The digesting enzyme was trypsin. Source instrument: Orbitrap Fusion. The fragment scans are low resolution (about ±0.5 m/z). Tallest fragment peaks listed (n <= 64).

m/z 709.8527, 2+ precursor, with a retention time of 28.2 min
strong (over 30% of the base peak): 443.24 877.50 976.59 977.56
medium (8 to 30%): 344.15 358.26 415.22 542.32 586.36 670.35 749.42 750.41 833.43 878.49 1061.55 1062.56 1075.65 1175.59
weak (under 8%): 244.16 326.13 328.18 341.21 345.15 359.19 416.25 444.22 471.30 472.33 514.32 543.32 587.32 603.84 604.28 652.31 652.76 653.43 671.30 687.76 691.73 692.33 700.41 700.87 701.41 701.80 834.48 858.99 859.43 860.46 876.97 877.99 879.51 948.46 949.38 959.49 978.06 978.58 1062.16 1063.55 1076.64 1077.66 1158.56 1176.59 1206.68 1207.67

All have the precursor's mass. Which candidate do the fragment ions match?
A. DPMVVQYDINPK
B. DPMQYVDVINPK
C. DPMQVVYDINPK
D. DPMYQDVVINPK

A = DPMVVQYDINPK. Tally of matched b and y ions: 19 for A, 12 for B, 16 for C and 12 for D.

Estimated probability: 0.99
Ion assignments:
| m/z | ion |
|---|---|
| 244.16 | y2 |
| 358.26 | y3 |
| 471.30 | y4 |
| 586.36 | y5 |
| 749.42 | y6 |
| 877.50 | y7 |
| 976.59 | y8 |
| 1075.65 | y9 |
| 1206.68 | y10 |
| 603.84 | y10^2+ |
| 344.15 | b3 |
| 443.24 | b4 |
| 542.32 | b5 |
| 670.35 | b6 |
| 833.43 | b7 |
| 948.46 | b8 |
| 1061.55 | b9 |
| 1175.59 | b10 |
| 341.21 | y3-NH3 |
| 859.43 | y7-H2O |
| 860.46 | y7-NH3 |
| 326.13 | b3-H2O |
| 1158.56 | b10-NH3 |
| 415.22 | a4 |
| 514.32 | a5 |
| 700.87 | precursor-H2O^2+ |
| 359.19 | y3 iso1 |
| 444.22 | b4 iso1 |
| 472.33 | y4 iso1 |
| 543.32 | b5 iso1 |
| 587.32 | y5 iso1 |
| 671.30 | b6 iso1 |
| 750.41 | y6 iso1 |
| 834.48 | b7 iso1 |
| 949.38 | b8 iso1 |
| 977.56 | y8 iso1 |
| 1076.64 | y9 iso1 |
| 1176.59 | b10 iso1 |
| 1207.67 | y10 iso1 |